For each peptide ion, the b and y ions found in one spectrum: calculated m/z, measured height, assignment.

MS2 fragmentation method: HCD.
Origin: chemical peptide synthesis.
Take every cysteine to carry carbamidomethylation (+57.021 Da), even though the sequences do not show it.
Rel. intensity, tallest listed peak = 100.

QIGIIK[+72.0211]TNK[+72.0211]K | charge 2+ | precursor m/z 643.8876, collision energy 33
147.113 17 y1
242.150 21 b2
299.171 18 b3
347.229 25 y2
381.721 3 y5^2+
412.255 4 b4
438.263 10 y6^2+
461.272 24 y3
494.806 2 y7^2+
562.320 61 y4
762.436 88 y5
875.520 95 y6
940.546 2 b8
988.604 8 y7
1045.625 100 y8
1158.709 4 y9

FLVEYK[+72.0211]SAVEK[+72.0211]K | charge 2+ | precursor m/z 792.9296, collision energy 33
147.113 25 y1
261.160 100 b2
347.229 52 y2
360.228 12 b3
467.266 3 y7^2+
476.271 30 y3
489.271 10 b4
548.798 5 y8^2+
575.340 23 y4
646.377 21 y5
733.409 69 y6
933.525 35 y7
1096.589 49 y8
1225.631 51 y9
1324.699 36 y10

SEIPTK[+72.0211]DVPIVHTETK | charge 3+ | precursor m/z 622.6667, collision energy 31
147.113 16 y1
217.082 100 b2
248.160 14 y2
308.158 6 y5^2+
330.166 11 b3
357.693 1 y6^2+
377.203 2 y3
414.235 1 y7^2+
422.208 1 b7^2+
462.761 8 y8^2+
478.251 14 y4
512.295 6 y9^2+
569.809 1 y10^2+
615.310 21 y5
669.867 2 y11^2+
714.378 11 y6
720.391 10 y12^2+
728.383 1 b6
768.917 44 y13^2+
825.459 8 y14^2+
827.462 4 y7
924.515 45 y8
942.478 1 b8
1023.583 8 y9
1138.610 12 y10
1338.726 4 y11
1439.774 2 y12

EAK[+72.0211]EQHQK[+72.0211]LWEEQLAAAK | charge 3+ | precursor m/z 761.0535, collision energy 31
147.113 41 y1
201.087 14 b2
218.150 25 y2
289.187 33 y3
360.224 49 y4
401.203 33 b3
473.308 23 y5
523.269 23 y9^2+
530.246 3 b4
562.273 25 b8^2+
601.367 24 y6
618.815 1 b9^2+
730.409 61 y7
776.376 5 b11^2+
795.363 1 b6
812.428 13 y13^2+
859.452 87 y8
876.457 3 y14^2+
940.979 10 y15^2+
1032.505 11 b16^2+
1041.037 25 y16^2+
1045.531 100 y9
1123.538 11 b8
1158.615 26 y10
1236.622 17 b9
1358.731 8 y11
1422.701 3 b10
1551.744 4 b11

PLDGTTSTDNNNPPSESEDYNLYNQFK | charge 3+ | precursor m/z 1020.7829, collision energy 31
147.113 13 y1
211.144 4 b2
294.181 11 y2
326.171 10 b3
350.177 1 y5^2+
383.193 7 b4
422.240 4 y3
463.740 1 y7^2+
484.240 4 b5
536.283 15 y4
667.307 1 y10^2+
672.320 5 b7
699.346 15 y5
773.368 2 b8
812.430 8 y6
867.386 9 y14^2+
888.395 6 b9
915.913 100 y15^2+
926.473 11 y7
972.934 1 y16^2+
1002.437 4 b10
1089.536 5 y8
1116.480 11 b11
1204.563 10 y9
1230.523 26 b12
1289.054 1 y22^2+
1327.576 1 b13
1333.606 7 y10
1368.089 1 y24^2+
1420.638 9 y11
1511.661 1 b15
1549.681 1 y12
1636.713 1 y13
1640.703 3 b16
1727.735 1 b17
1733.765 5 y14
1830.818 4 y15

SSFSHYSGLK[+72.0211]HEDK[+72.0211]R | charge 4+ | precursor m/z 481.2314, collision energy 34
175.071 23 b2
175.119 21 y1
375.235 100 y2
378.685 27 y5^2+
478.743 20 y6^2+
490.262 23 y3
505.251 40 y11^3+
534.262 22 y12^3+
535.285 4 y7^2+
563.796 13 y8^2+
583.285 8 y13^3+
607.312 39 y9^2+
612.295 13 y14^3+
619.305 49 y4
688.844 47 y10^2+
709.294 3 b6
756.363 74 y5
757.373 44 y11^2+
800.889 11 y12^2+
956.480 15 y6
1126.585 6 y8
1213.617 12 y9
1376.680 6 y10

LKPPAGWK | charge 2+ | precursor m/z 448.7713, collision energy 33
147.113 8 y1
242.186 7 b2
279.655 4 y5^2+
328.182 28 y6^2+
333.192 2 y2
339.239 1 b3
390.214 5 y3
392.229 2 y7^2+
461.251 4 y4
558.303 33 y5
655.356 100 y6
783.451 1 y7

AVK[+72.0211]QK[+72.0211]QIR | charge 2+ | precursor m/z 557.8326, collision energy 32
171.113 38 b2
175.119 41 y1
288.203 18 y2
308.692 1 y4^2+
371.229 30 b3
372.722 2 y5^2+
414.235 1 b6^2+
416.262 31 y3
472.780 73 y6^2+
499.287 5 b4
522.314 10 y7^2+
616.378 56 y4
699.404 4 b5
744.436 100 y5
827.462 1 b6
940.546 1 b7
944.552 96 y6
1043.621 1 y7

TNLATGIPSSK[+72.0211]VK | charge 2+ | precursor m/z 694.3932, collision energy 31
147.113 38 y1
216.098 89 b2
246.181 4 y2
329.182 46 b3
400.219 12 b4
444.263 1 y8^2+
446.297 3 y3
530.306 8 y10^2+
533.329 10 y4
558.288 5 b6
620.361 21 y5
671.372 3 b7
717.414 100 y6
830.498 12 y7
887.520 4 y8
988.567 44 y9
1059.604 18 y10
1172.688 13 y11

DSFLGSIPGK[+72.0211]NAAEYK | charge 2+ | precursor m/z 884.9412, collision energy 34
147.113 3 y1
203.066 3 b2
310.176 5 y2
350.135 16 b3
439.219 2 y3
463.219 5 b4
510.256 5 y4
520.240 3 b5
525.267 7 y9^2+
581.293 5 y5
607.272 3 b6
695.336 8 y6
720.356 1 b7
895.452 3 y7
952.473 6 y8
1049.526 100 y9
1162.610 6 y10
1249.642 4 y11
1259.627 1 b12
1306.664 14 y12
1419.748 2 y13

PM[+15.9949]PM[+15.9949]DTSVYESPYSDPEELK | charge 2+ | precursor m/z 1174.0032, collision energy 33
147.113 28 y1
245.095 51 b2
260.197 25 y2
615.335 100 y5
647.296 12 y11^2+
730.362 16 y6
817.394 12 y7
1077.510 26 y9
1164.542 31 y10
1456.648 23 y12

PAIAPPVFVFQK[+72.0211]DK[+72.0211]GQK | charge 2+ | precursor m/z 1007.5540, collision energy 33
147.113 7 y1
169.097 100 b2
275.171 3 y2
282.181 80 b3
332.193 13 y3
353.218 34 b4
450.271 7 b5
532.309 27 y4
646.392 2 b7
647.336 12 y5
782.922 5 y12^2+
793.461 3 b8
831.448 91 y13^2+
847.452 18 y6
975.511 17 y7
1122.579 40 y8
1221.647 19 y9
1368.716 24 y10
1467.784 3 y11
1564.837 26 y12
1661.890 55 y13
1732.927 7 y14

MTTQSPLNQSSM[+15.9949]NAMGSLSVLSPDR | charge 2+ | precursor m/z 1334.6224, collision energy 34
175.119 87 y1
233.095 22 b2
387.199 99 y3
474.231 100 y4
549.234 15 b5
587.315 60 y5
686.383 21 y6
773.415 48 y7
886.499 15 y8
1030.553 46 y10

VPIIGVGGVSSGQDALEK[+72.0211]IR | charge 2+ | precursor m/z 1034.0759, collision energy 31
175.119 59 y1
197.128 86 b2
288.203 25 y2
310.213 81 b3
423.297 34 b4
480.318 87 b5
579.386 36 b6
617.362 25 y4
636.408 22 b7
638.331 1 y11^2+
693.429 21 b8
730.446 8 y5
744.886 2 y14^2+
792.498 48 b9
794.420 25 y15^2+
801.483 19 y6
822.931 9 y16^2+
879.473 40 y17^2+
879.530 1 b10
890.478 4 b18^2+
916.510 12 y7
984.542 17 y19^2+
1044.568 8 y8
1101.590 24 y9
1151.642 1 b13
1188.622 26 y10
1266.669 12 b14
1275.654 100 y11
1374.722 9 y12
1431.744 32 y13
1488.765 100 y14
1587.834 14 y15
1644.855 64 y16
1757.939 24 y17
1871.023 13 y18
1893.033 1 b19
1968.076 3 y19